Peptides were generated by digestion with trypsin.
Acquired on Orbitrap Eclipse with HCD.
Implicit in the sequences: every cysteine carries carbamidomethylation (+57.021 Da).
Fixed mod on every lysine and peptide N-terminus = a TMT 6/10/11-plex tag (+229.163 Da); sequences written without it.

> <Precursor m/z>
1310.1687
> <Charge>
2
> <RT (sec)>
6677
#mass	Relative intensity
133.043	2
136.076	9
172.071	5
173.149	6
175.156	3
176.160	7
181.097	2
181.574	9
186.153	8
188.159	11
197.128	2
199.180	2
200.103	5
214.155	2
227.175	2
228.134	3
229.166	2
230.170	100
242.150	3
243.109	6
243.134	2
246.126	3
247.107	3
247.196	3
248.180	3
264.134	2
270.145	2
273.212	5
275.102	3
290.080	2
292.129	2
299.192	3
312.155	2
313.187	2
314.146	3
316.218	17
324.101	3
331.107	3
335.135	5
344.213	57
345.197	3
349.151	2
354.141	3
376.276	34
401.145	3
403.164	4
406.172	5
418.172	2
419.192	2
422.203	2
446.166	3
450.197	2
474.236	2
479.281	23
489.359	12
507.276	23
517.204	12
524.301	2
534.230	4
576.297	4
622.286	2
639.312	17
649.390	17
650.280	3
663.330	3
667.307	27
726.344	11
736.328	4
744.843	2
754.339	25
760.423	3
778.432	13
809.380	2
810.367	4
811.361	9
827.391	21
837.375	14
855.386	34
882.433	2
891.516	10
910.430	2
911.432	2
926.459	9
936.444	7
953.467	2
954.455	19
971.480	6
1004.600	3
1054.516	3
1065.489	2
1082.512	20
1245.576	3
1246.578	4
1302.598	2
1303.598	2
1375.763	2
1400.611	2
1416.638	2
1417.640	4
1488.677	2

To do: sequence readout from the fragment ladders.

At charge 2+, a precursor m/z of 1310.1687 gives a neutral mass of 2618.323 Da.

Start at 19.018 (water plus a proton) and follow the y series from the C-terminus:
y1 376.276: +357.258 = K(+229.16)
y2 489.359: +113.083 = L/I
y3 649.390: +160.031 = C(+57.02)
y4 778.432: +129.042 = E
y5 891.516: +113.084 = L/I
y6 1004.600: +113.084 = L/I
The gap from the last y ion to the whole peptide (MH+) is 1614.73, which corresponds to residues not identified by this step

b series, read from the N-terminus, starting from a proton (1.007):
b1 344.213: +343.206 = N with the terminal +229.16
b2 507.276: +163.063 = Y
b3 667.307: +160.031 = C(+57.02)
b4 754.339: +87.032 = S
b5 855.386: +101.047 = T
b6 954.455: +99.069 = V
b7 1082.512: +128.057 = Q
b8 1245.576: +163.064 = Y
b9 1302.598: +57.022 = G
b10 1416.638: +114.040 = N

Across the two ladders, b 1416.638 to the complement of y 1004.600: 199.10 = maybe A + Q; order not shown

Partial sequence: NYCSTVQYGN[199.10]LLECLK. L = Leu or Ile.

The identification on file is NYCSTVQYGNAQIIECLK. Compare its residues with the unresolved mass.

199.10: AQ, 199.096 by calculation
Total: 2618.324 Da calculated, 2618.323 Da from the precursor.

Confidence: confident
Explained peaks:
m/z 133.043: imm. C(cam)
m/z 136.076: imm. Y
m/z 172.071: int. GN
m/z 199.180: int. II-CO
m/z 200.103: int. AQ
m/z 214.155: int. QI-CO
m/z 227.175: int. II
m/z 228.134: int. VQ
m/z 230.170: tag ion
m/z 242.150: int. QI
m/z 243.109: int. GNA
m/z 243.134: int. IE
m/z 264.134: int. QY-CO
m/z 290.080: int. EC
m/z 292.129: int. QY
m/z 313.187: int. AQI
m/z 314.146: int. NAQ
m/z 316.218: a1
m/z 324.101: int. YC
m/z 335.135: int. YGN
m/z 344.213: b1
m/z 349.151: int. QYG
m/z 376.276: y1
m/z 403.164: int. IEC
m/z 406.172: int. YGNA
m/z 479.281: a2
m/z 489.359: y2
m/z 507.276: b2
m/z 639.312: a3
m/z 649.390: y3
m/z 650.280: b3-NH3
m/z 667.307: b3
m/z 726.344: a4
m/z 736.328: b4-H2O
m/z 754.339: b4
m/z 760.423: y4-H2O
m/z 778.432: y4
m/z 827.391: a5
m/z 837.375: b5-H2O
m/z 855.386: b5
m/z 891.516: y5
m/z 926.459: a6
m/z 936.444: b6-H2O
m/z 954.455: b6
m/z 1004.600: y6
m/z 1054.516: a7
m/z 1065.489: b7-NH3
m/z 1082.512: b7
m/z 1245.576: b8
m/z 1246.578: b8 13C
m/z 1302.598: b9
m/z 1303.598: b9 13C
m/z 1416.638: b10